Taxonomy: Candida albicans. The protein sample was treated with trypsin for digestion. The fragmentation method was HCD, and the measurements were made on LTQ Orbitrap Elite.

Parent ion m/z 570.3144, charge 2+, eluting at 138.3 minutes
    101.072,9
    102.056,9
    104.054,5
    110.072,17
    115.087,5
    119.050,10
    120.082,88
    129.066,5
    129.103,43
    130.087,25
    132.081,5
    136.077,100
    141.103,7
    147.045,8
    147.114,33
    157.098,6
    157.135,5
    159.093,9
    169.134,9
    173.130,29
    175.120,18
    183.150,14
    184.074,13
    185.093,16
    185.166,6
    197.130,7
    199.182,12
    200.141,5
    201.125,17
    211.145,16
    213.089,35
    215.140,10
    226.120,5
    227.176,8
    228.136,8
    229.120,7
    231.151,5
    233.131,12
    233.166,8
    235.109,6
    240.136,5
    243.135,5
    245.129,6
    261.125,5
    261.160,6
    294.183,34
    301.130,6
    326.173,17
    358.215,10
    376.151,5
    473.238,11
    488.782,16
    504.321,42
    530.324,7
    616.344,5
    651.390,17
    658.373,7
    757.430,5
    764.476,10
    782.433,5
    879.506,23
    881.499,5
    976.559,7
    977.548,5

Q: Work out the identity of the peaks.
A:
* 147.114 = y1 +K
* 294.183 = y2 +F
* 504.321 = y4 +PI
* 651.390 = y5 +F
* 764.476 = y6 +I
* 879.506 = y7 +D
* 976.559 = y8 +P
* 488.782 = y8^2
* 261.125 = b2 +YP
* 376.151 = b3 +D
* 129.103 = y1-18
* 130.087 = y1-17
* 233.131 = a2
* 183.150 = int PI-28
* 185.093 = int PD-28
* 201.125 = int DI-28
* 211.145 = int PI
* 213.089 = int PD
* 229.120 = int DI
* 233.166 = int IF-28
* 245.129 = int FP
* 261.160 = int IF
* 326.173 = int PDI
* 358.215 = int IFP
* 120.082 = Imm-F
* 136.077 = Imm-Y

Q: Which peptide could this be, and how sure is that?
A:
* YPDIFPIFK	99%

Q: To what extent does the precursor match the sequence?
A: Using the theoretical m/z of 570.3104, one obtains an error of +7.0 ppm.